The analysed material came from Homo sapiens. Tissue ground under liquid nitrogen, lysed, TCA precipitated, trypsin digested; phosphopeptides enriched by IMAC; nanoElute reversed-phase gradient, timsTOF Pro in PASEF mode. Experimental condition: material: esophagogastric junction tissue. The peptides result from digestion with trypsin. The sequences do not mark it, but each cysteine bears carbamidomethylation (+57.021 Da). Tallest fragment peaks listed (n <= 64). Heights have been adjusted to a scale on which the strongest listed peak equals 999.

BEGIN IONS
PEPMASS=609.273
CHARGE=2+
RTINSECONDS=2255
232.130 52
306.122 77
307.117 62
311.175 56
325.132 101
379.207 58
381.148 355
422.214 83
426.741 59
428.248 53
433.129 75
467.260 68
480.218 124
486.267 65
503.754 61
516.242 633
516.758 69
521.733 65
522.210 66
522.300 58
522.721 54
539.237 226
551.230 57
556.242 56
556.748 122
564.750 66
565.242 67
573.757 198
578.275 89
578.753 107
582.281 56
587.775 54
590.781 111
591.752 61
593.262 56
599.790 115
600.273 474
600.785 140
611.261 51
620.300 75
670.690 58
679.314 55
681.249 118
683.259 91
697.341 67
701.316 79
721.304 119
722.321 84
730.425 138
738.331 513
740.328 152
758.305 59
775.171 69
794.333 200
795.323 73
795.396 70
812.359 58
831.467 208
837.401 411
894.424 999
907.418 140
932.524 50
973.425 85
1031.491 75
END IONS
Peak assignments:
- b3-18, 306.122
- y3, 379.207
- b4, 381.148
- internal-HGVQ, 422.214
- b5, 480.218
- y9^2, 516.242
- y4-17, 522.210
- y4, 539.237
- y10-18^2, 564.750
- y10-17^2, 565.242
- y10^2, 573.757
- parent-18^2, 600.273
- b7, 679.314
- y6-17, 721.304
- y6, 738.331
- y7, 837.401
- y8, 894.424
Peptide matches:
  ADHGVQACFGR	firm, 99%
PTMs: only the fixed ones | Calculated mass: 1216.5407 Da | Share of listed intensity explained: 54% | Bond coverage: 7 of 10 | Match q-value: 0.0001 | From protein: Guanine nucleotide-binding protein G(i) subunit alpha-2 (GNAI2, P04899) | Protein's organism: Homo sapiens | Precursor neutral mass: 1216.531 Da | Residues the ladder does not order: Q6-A7, F9-R11